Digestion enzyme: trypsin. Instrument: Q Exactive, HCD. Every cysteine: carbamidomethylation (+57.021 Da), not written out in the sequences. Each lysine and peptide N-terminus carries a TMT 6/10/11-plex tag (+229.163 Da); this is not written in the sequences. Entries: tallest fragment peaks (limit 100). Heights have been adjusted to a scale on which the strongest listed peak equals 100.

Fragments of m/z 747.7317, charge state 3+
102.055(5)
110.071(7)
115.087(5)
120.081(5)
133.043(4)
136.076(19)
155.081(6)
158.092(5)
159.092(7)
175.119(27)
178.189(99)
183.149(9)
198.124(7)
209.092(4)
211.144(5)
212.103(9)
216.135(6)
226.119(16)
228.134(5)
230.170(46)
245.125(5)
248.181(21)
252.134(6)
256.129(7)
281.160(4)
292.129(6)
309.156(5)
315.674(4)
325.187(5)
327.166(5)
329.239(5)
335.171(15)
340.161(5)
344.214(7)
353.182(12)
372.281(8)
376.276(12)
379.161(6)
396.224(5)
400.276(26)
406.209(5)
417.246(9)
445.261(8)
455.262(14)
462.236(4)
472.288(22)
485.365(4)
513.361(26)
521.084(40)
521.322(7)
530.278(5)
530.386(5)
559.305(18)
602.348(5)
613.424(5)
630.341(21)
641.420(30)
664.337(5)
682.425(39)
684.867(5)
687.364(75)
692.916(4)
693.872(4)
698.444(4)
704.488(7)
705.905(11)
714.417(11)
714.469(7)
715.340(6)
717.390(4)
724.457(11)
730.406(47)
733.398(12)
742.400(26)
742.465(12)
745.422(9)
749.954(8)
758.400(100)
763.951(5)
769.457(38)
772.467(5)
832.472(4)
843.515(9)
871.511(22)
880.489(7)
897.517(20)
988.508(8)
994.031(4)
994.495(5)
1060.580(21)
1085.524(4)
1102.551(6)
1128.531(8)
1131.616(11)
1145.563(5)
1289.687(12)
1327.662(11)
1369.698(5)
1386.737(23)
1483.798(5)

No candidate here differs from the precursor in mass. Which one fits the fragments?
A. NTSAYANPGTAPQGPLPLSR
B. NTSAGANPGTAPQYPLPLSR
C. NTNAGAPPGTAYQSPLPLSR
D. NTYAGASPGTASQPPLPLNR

Answer: C

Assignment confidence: very high, 99%
Annotated peaks:
immonium Y: 136.076
PG internal: 155.081
y1-NH3: 158.092
y1: 175.119
PL-CO internal: 183.149
PL internal: 211.144
GAP internal: 226.119
y4-NH3++: 228.134
whole tag: 230.170
y2-NH3: 245.125
PPG internal: 252.134
PGT internal: 256.129
YQ internal: 292.129
PGTA internal: 327.166
b1: 344.214
PPGT internal: 353.182
YQS internal: 379.161
b2: 445.261
y4-NH3: 455.262
y4: 472.288
b3: 559.305
a4: 602.348
b4: 630.341
y6: 682.425
y13-H2O++: 684.867
b5: 687.364
y13++: 693.872
a6: 730.406
y14-H2O++: 733.398
y14++: 742.400
b6: 758.400
y7: 769.457
y8-NH3: 880.489
y8: 897.517
y9: 1060.580
y10: 1131.616
y12: 1289.687
y13: 1386.737
y14: 1483.798